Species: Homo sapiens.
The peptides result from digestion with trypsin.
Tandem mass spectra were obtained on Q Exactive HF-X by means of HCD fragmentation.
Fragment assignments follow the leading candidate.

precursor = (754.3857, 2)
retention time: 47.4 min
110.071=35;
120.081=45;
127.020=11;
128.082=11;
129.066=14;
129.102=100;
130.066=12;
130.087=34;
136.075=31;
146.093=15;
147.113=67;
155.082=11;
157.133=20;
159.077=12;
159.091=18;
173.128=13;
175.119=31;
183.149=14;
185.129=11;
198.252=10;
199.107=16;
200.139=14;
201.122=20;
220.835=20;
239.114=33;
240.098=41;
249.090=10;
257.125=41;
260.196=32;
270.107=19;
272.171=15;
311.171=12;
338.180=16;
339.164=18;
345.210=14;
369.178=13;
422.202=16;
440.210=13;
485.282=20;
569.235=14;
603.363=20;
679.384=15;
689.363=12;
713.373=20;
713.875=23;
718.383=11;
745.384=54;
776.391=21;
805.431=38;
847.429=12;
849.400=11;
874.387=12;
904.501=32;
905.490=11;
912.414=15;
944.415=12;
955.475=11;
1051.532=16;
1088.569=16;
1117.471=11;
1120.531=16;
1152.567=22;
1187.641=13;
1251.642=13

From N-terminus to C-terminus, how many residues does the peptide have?
The peptide has 13 residues.

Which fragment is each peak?
129.102	y1-H2O
130.087	y1-NH3
147.113	y1
239.114	b2-H2O
240.098	b2-NH3
257.125	b2
260.196	y2
338.180	b3-H2O
339.164	b3-NH3
440.210	b4-NH3
603.363	y5
745.384	parent-H2O²⁺
805.431	y7
904.501	y8
1051.532	y9
1117.471	b10-H2O
1152.567	y10
1251.642	y11

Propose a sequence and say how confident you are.
1. QQVTM(ox)VSDTEILK	firm, 99%

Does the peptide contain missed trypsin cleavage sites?
Missed sites: 0.

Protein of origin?
Constitutive coactivator of peroxisome proliferator-activated receptor gamma (FAM120B, Q96EK7), residues 566 to 578.

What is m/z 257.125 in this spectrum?
Ion: b2. m/z: 257.125. Corresponds to the first 2 residues (QQ), charge 1+.

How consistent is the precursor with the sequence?
By calculation the m/z is 754.3873, which means an error of -2.1 ppm.